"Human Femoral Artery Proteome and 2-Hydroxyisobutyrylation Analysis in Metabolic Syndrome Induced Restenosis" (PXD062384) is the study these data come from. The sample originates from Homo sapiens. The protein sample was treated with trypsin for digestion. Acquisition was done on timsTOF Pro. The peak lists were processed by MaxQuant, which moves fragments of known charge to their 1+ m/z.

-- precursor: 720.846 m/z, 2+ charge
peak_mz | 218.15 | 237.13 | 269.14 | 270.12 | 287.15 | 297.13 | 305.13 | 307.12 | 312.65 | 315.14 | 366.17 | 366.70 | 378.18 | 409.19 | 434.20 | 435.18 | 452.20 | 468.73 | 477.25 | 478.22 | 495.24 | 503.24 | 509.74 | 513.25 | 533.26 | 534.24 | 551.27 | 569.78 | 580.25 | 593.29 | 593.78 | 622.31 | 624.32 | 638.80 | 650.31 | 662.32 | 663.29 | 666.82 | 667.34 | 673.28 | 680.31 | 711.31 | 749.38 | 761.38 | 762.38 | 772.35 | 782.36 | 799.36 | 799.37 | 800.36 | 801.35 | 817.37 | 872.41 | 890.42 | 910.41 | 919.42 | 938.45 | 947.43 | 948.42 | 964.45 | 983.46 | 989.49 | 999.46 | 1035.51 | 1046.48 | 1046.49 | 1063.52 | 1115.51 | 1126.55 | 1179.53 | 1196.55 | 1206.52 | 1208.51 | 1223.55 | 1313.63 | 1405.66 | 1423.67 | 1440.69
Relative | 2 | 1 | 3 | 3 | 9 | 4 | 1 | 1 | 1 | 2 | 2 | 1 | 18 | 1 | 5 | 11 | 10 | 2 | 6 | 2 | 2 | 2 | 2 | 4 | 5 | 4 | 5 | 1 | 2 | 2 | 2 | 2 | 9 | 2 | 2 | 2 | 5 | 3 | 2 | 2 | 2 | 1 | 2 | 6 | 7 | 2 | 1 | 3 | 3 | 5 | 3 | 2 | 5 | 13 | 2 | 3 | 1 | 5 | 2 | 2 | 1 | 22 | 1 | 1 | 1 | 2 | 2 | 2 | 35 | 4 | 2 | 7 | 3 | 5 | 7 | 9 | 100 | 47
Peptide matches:
1. QWHVEHFVC[Carbamidomethyl]AK	99%
Elemental formula: C66H93N19O16S
Monoisotopic mass: 1439.6768 Da
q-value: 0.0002
Measured neutral mass: 1439.677 Da
Residues whose order the peaks leave open: Q1-W2, A10-K11
Assignments: y2 (218.15); int(HV) (237.13); a2 (287.15); b2-H2O (297.13); b2 (315.14); int(HVE) (366.17); y3 (378.18); b6^2 (409.19); b3-H2O (434.20); b3-NH3 (435.18); b3 (452.20); y4 (477.25); int(HVEH) (503.24); int(VEHF) (513.25); b4-H2O (533.26); b4-NH3 (534.24); b4 (551.27); y5 (624.32); b10-H2O^2 (638.80); b5-H2O (662.32); b5-NH3 (663.29); b5 (680.31); y6 (761.38); b6-H2O (799.36); b6-NH3 (800.36); b6 (817.37); y7-H2O (872.41); y7 (890.42); b7-NH3 (947.43); b7 (964.45); y8 (989.49); a8 (1035.51); b8-NH3 (1046.49); b8 (1063.52); y9 (1126.55); b9-NH3 (1206.52); b9 (1223.55); parent (1440.69)